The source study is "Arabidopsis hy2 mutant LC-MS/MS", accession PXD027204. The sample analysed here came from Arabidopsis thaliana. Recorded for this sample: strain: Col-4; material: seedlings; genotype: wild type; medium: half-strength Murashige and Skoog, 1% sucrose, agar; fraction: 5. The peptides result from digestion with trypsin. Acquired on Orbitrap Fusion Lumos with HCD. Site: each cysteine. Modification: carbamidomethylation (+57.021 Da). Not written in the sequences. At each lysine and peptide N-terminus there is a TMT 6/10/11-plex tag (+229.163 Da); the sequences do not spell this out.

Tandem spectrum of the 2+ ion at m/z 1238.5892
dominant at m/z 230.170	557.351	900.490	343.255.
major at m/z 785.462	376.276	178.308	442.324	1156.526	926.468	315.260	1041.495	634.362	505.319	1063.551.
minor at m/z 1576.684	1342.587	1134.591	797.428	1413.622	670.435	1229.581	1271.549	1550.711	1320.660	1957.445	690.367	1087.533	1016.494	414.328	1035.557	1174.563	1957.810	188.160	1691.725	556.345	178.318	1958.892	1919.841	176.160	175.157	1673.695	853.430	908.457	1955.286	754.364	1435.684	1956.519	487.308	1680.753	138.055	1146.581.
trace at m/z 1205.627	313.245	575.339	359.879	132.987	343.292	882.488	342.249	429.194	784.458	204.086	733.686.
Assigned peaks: whole tag = 230.170 | a1 = 315.260 | b1 = 343.255 | y1 = 376.276 | a2 = 414.328 | b2 = 442.324 | y2-H2O = 487.308 | y2 = 505.319 | b3 = 557.351 | y3 = 634.362 | b4 = 670.435 | b5 = 785.462 | y4 = 797.428 | b6 = 900.490 | y5-H2O = 908.457 | y5 = 926.468 | a7 = 1035.557 | y6 = 1041.495 | b7 = 1063.551 | b8 = 1134.591 | y7 = 1156.526 | b9 = 1205.627 | parent-H2O++ = 1229.581 | y8 = 1271.549 | b10 = 1320.660 | y9 = 1342.587 | y10 = 1413.622 | b11 = 1435.684 | b12 = 1550.711 | y11 = 1576.684 | y12-H2O = 1673.695 | y12 = 1691.725 | y14 = 1919.841
Peptide: IVDLDDYAADDDEYEEK
How sure: confident, 99%
Could also be: -
Chemical formula: C102[13C]8H164N20[15N]2O42
Calculated monoisotopic mass: 2475.1583 Da
Precursor error: +2.3 ppm
Share of listed intensity explained: 79%
Cleavages seen: 16 of 16
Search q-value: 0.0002